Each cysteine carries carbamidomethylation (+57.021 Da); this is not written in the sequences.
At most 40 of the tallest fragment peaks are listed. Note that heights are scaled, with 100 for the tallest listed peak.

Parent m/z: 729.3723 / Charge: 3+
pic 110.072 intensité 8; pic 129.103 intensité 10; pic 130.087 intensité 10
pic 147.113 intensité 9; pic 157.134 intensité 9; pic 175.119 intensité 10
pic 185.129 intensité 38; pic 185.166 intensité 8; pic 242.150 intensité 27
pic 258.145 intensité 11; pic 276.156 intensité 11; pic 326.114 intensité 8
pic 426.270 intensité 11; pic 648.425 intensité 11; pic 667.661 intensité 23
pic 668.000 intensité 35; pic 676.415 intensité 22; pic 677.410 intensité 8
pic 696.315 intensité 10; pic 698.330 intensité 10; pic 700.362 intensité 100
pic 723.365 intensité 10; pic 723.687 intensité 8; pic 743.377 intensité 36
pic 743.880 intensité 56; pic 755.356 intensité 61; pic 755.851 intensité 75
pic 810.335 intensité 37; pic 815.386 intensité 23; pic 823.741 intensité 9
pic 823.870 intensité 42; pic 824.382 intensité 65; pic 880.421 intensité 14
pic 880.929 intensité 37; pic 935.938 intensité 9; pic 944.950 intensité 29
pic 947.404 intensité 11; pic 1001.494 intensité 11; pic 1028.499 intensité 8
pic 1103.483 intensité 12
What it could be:
  LALQLHPDRNPDDPQAQEK as its M+1 isotope (0.90)
Modified residues: none | Precursor neutral mass: 2185.095 Da (M+1 peak) | Residues whose order the peaks leave open: L1-A2, L3-Q4, L5-H6, P7-D12, P14-Q17
What each peak is: y6 (700.362) | y13^2 isotope (755.851) | y13^2 (755.356) | b13^2 isotope (743.880) | b2 (185.129) | y15^2 isotope (880.929) | b13^2 (743.377) | y17^3 isotope (668.000) | int(LQ) (242.150) | y7 (815.386) | y17^3 (667.661) | b6 (676.415) | y15^2 (880.421) | y2 (276.156) | y2-18 (258.145) | b4 (426.270) | prec-17^3 (723.365) | y1-18 (129.103) | y1-17 (130.087) | y16-17^2 (935.938) | a2 (157.134) | y1 (147.113) | imm(H) (110.072)

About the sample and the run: The sample comes from Homo sapiens. The enzyme used for digestion was trypsin. Fragmentation was done with HCD.